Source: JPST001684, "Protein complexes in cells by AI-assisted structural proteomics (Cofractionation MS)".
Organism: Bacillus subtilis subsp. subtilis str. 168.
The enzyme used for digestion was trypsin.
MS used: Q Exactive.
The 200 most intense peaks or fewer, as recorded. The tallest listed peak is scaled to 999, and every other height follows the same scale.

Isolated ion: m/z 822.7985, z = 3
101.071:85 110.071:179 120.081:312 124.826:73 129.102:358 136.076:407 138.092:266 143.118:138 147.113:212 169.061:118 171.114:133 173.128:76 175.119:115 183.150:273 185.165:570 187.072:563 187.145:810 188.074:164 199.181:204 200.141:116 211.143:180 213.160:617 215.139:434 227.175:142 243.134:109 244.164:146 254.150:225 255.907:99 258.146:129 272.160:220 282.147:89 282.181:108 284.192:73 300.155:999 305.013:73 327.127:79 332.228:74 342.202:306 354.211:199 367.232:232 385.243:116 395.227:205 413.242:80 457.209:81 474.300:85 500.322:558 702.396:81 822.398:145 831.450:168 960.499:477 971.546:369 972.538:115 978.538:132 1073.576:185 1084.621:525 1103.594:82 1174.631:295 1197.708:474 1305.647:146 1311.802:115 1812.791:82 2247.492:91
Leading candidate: EGIIVATGNETALLLTELQPAGKK, 90%
Modifications: none
Formula: C109H188N28O36
Matched intensity: 38%
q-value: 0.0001
Protein's organism: Bacillus subtilis
Neutral mass: 2465.374 Da
Fragment assignments: 300.155 is b3, 187.072 is b2, 500.322 is y5, 1084.621 is y10, 1197.708 is y11, 971.546 is y9, 129.102 is y1-H2O, 272.160 is a3, 147.113 is y1, 395.227 is b4-H2O, 354.211 is internal-PAGK, 188.074 is b2+i, 169.061 is b2-H2O, 385.243 is a4, 282.147 is b3-H2O, 101.071 is imm(Q), 413.242 is b4, 332.228 is y3